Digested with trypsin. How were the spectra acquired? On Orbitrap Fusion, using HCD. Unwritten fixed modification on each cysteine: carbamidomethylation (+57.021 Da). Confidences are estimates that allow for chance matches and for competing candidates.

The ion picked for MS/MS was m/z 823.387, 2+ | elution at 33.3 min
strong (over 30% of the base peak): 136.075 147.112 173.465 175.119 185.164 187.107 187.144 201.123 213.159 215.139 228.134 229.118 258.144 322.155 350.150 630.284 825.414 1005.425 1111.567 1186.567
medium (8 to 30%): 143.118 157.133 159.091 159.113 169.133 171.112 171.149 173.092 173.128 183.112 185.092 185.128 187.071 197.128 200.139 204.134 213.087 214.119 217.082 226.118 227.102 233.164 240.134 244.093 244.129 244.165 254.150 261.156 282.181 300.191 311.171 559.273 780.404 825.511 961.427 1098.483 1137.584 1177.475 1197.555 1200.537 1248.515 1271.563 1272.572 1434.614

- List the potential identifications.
  WYVVHTYSGYENK
Match probability: 99%

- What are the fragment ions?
  147.112 is y1 +K | 261.156 is y2 +N | 961.427 is y8 | 1098.483 is y9 +H | 1197.555 is y10 +V | 350.150 is b2 +WY | 244.129 is y2-NH3 | 322.155 is a2 | 136.075 is Imm-Y | 159.091 is Imm-W

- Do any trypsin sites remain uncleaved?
  No.

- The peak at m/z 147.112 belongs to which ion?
  The identity of the m/z 147.112 peak is y1: the last residue (K), charge 1+.

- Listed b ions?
  b2.